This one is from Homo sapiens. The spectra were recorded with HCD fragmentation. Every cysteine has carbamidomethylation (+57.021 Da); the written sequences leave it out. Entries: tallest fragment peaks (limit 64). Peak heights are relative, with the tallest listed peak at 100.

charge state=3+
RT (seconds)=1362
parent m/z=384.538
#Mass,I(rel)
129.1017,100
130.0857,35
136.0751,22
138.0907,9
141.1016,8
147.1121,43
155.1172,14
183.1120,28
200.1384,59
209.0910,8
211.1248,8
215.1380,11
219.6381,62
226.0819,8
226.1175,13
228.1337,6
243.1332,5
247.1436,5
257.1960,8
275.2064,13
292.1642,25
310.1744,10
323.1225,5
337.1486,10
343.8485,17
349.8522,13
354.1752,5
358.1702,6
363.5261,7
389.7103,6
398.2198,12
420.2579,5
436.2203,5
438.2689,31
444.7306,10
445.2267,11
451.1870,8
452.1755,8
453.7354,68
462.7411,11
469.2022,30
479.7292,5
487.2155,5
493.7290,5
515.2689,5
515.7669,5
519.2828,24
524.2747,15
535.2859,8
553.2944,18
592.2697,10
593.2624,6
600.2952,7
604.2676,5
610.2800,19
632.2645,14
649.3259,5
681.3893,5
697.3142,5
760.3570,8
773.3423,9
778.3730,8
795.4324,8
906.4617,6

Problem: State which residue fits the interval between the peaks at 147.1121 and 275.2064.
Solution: Here the gap is 128.0943, a match for lysine (K) with its residue mass of 128.0950.

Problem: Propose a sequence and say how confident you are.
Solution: NLENKDYKK (confidence 99%)

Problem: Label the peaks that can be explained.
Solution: y1-H2O at 129.10; y7-H2O^2 at 453.74; y3^2 at 219.64; a2 at 200.14; y1 at 147.11; y1-NH3 at 130.09; y3 at 438.27; internal YK at 292.16; y8^2 at 519.28; Imm-Y at 136.08; y4 at 553.29; y2 at 275.21; y6^2 at 398.22; y7^2 at 462.74; internal LE-CO at 215.14; y2-H2O at 257.20; y4-H2O at 535.29; y3-NH3^2 at 211.12; y6 at 795.43; internal NKD at 358.17; y6-NH3^2 at 389.71; b2 at 228.13; y7-H2O at 906.46; internal LE at 243.13; y3-H2O at 420.26; y5 at 681.39; internal ENKD at 487.22; b6-NH3 at 697.31

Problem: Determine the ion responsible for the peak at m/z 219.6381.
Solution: Assignment for m/z 219.6381: y3^2, i.e. the last 3 residues (YKK), charge 2+.

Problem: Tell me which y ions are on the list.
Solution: y1, y2, y3, y4, y5, y6, y7 and y8.

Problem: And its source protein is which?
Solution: Bifunctional glutamate/proline--tRNA ligase (EPRS1, P07814), residues 595 to 603.

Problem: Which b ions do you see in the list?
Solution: b2.